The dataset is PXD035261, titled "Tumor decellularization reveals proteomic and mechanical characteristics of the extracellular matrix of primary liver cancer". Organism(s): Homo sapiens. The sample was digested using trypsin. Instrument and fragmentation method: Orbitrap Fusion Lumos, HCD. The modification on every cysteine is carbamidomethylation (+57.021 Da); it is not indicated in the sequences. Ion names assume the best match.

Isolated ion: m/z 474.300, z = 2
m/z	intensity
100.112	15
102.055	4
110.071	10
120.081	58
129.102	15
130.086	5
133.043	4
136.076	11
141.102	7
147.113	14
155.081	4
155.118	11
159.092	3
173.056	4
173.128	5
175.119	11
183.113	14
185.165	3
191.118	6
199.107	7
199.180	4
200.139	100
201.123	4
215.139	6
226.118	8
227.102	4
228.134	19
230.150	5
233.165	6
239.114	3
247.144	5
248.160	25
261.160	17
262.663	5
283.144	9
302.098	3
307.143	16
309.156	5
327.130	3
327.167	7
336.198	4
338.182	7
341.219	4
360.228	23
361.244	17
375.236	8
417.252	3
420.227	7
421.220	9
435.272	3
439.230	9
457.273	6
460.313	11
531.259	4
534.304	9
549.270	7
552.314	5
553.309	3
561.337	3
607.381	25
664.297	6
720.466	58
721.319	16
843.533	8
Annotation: y1 +K at 147.113; y2 +T at 248.160; y3 +I at 361.244; y4 +V at 460.313; y5 +F at 607.381; y6 +L at 720.466; b2 +NI at 228.134; b3 +L at 341.219; y1-18 at 129.102; y1-17 at 130.086; y2-18 at 230.150; a2 at 200.139; int(IT) at 215.139; int(LF-28) at 233.165; int(FV) at 247.144; int(LF) at 261.160; int(LFV) at 360.228; imm F at 120.081
Candidate: NILFVITK
P(correct): 99%
Modified residues: none
Elemental formula: C46H78N10O11
Calculated monoisotopic mass: 946.5852 Da
Intensity explained: 57%
Bonds covered: 6 of 7
Order not fixed by the main ion series: N1-I2
Likely interfering peptide: SLHTLFGDELCK/3 at m/z 473.90, with b2 at 201.123; y2 at 307.143; b3 at 338.182; y3 at 420.227; b4 at 439.230; y4 at 549.270; b5 at 552.314; y5 at 664.297; y6 at 721.319